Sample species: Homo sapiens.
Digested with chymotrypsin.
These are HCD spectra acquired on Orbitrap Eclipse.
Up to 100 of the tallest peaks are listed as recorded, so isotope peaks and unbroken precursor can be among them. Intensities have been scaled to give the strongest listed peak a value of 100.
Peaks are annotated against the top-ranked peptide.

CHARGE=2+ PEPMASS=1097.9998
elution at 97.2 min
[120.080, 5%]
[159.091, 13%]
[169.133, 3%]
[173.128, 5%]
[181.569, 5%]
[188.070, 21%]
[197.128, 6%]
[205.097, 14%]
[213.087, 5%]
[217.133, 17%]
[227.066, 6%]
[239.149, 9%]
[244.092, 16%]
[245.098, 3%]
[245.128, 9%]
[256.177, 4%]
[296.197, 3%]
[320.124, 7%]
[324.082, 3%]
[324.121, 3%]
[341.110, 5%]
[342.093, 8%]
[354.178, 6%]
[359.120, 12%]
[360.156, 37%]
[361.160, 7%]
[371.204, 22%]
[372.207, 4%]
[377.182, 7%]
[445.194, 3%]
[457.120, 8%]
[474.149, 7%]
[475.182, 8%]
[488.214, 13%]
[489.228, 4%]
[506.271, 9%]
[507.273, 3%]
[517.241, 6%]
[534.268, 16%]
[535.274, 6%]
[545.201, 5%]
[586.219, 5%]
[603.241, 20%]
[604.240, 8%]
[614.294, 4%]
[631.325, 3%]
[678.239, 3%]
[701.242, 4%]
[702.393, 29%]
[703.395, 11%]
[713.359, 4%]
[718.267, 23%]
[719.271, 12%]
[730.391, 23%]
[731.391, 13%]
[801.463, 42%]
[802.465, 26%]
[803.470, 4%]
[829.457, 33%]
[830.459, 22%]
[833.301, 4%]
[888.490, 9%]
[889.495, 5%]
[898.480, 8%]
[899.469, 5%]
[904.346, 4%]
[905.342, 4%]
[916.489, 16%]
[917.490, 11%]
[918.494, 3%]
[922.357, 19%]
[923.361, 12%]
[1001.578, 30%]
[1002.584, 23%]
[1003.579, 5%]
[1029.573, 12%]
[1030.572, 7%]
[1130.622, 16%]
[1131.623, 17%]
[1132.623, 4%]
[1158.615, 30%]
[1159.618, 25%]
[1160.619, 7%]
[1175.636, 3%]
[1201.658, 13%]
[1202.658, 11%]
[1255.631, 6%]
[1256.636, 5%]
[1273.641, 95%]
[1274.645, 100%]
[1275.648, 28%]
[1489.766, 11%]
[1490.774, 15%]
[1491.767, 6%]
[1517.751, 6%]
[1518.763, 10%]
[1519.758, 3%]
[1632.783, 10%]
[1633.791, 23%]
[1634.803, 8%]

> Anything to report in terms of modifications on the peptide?
No, none.

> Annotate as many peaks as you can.
120.08 = imm(F); 159.09 = imm(W); 205.10 = y1; 239.15 = b2-NH3; 256.18 = b2; 296.20 = internal-PVV; 320.12 = y2; 354.18 = b3-NH3; 359.12 = internal-DQD; 360.16 = internal-DPF; 361.16 = internal-DPF+i; 371.20 = b3; 372.21 = b3+i; 445.19 = internal-SIED; 474.15 = internal-DQDD; 475.18 = internal-DPFD; 488.21 = internal-PFDQ; 506.27 = a4; 507.27 = a4+i; 517.24 = b4-NH3; 534.27 = b4; 535.27 = b4+i; 545.20 = y4-H2O; 603.24 = internal-PFDQD; 604.24 = internal-PFDQD+i; 614.29 = b5-NH3; 631.33 = b5; 678.24 = y5; 702.39 = a6; 703.40 = a6+i; 713.36 = b6-NH3; 718.27 = internal-PFDQDD; 719.27 = internal-PFDQDD+i; 730.39 = b6; 731.39 = b6+i; 801.46 = a7; 802.47 = a7+i; 803.47 = a7+2i; 829.46 = b7; 830.46 = b7+i; 888.49 = a8; 889.50 = a8+i; 898.48 = b8-H2O; 899.47 = b8-NH3; 904.35 = y7-H2O; 905.34 = y7-H2O+i; 916.49 = b8; 917.49 = b8+i; 918.49 = b8+2i; 922.36 = y7; 923.36 = y7+i; 1001.58 = a9; 1002.58 = a9+i; 1003.58 = a9+2i; 1029.57 = b9; 1030.57 = b9+i; 1130.62 = a10; 1131.62 = a10+i; 1132.62 = a10+2i; 1158.62 = b10; 1159.62 = b10+i; 1160.62 = b10+2i; 1255.63 = b11-H2O; 1256.64 = b11-H2O+i; 1273.64 = b11; 1274.65 = b11+i; 1275.65 = b11+2i; 1489.77 = a13; 1490.77 = a13+i; 1491.77 = a13+2i; 1517.75 = b13; 1518.76 = b13+i; 1519.76 = b13+2i; 1632.78 = b14

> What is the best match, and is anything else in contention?
VRDYPVVSIEDPFDQDDW - 99%

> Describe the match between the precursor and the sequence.
The error is -0.2 ppm, given a calculated m/z of 1098.0000.

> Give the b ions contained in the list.
b2, b3, b4, b5, b6, b7, b8, b9, b10, b11, b13 and b14.

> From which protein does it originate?
Gamma-enolase (ENO2, P09104), residues 284 to 301.

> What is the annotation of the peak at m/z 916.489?
The m/z 916.489 peak is b8, meaning the first 8 residues (VRDYPVVS), charge 1+.